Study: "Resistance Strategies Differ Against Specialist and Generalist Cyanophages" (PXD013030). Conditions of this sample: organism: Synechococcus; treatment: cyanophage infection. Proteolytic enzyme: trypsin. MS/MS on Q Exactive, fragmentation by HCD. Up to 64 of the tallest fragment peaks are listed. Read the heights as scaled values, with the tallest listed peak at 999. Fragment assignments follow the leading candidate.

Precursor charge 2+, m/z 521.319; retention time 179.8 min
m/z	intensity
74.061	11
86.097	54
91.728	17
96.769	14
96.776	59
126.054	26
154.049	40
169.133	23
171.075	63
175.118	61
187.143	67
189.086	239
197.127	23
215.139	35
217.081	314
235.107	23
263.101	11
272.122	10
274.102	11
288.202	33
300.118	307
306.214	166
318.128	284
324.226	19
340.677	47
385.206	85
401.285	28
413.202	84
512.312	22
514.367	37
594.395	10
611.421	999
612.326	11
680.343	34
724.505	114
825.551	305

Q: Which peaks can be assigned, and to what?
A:
* 74.061 = Imm-T
* 86.097 = Imm-L/I
* 175.118 = y1
* 187.143 = int(TL-28)
* 189.086 = a2
* 197.127 = int(TL-18)
* 215.139 = int(TL)
* 217.081 = b2
* 288.202 = y2
* 300.118 = b3-18
* 306.214 = y5^2
* 318.128 = b3
* 324.226 = int(LPL)
* 401.285 = y3
* 413.202 = b4-18
* 512.312 = prec-18^2
* 514.367 = y4
* 594.395 = y5-17
* 611.421 = y5
* 724.505 = y6
* 825.551 = y7

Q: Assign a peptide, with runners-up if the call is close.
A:
1) SETLPLLLR (firm)

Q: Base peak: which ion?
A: m/z 611.421, ion y5, the last 5 residues (PLLLR), charge 1+.